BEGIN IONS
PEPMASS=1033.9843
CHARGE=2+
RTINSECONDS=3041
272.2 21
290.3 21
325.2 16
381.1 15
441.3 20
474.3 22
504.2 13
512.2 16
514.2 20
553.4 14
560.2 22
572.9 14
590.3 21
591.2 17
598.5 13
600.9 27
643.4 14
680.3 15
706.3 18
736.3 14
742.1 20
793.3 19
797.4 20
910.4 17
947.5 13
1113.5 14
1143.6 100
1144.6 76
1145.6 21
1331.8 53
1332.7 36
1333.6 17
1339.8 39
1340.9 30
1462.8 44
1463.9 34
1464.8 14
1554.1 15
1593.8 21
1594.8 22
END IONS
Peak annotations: 1143.6 (y10); 1144.6 (y10 13C); 1331.8 (y12); 1462.8 (y13); 1332.7 (y12 13C); 1463.9 (y13 13C); 474.3 (b5); 1594.8 (y14 13C); 590.3 (y5); 272.2 (b3); 1593.8 (y14); 797.4 (y14++); 793.3 (b8); 325.2 (b4-H2O); 736.3 (b7); 947.5 (y8)
Matches:
* IASAMMMGMPVDELNEISK [90%]
Modified residues: none
Monoisotopic mass: 2065.9556 Da
Share of listed intensity explained: 54%
Backbone bonds with an ion: 8 of 18
From protein: CheC domain protein (Ccel_2279, B8I4W2)
Organism: Ruminiclostridium cellulolyticum
Neutral mass: 2065.954 Da

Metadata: Sample details: organism: Ruminiclostridium cellulolyticum + Desulfovibrio vulgaris + Methanospirillum hungatei + Methanosaeta concilii; strain: H10 + Hildenborough + JF-1 + GP6; material: cells (quad-culture cell pellet); medium: modified VM medium with 10 g/L cellulose. Protease for the digest: trypsin. These are HCD spectra acquired on LTQ Orbitrap Elite. Fragments were measured at unit resolution, so match them within 0.5 m/z.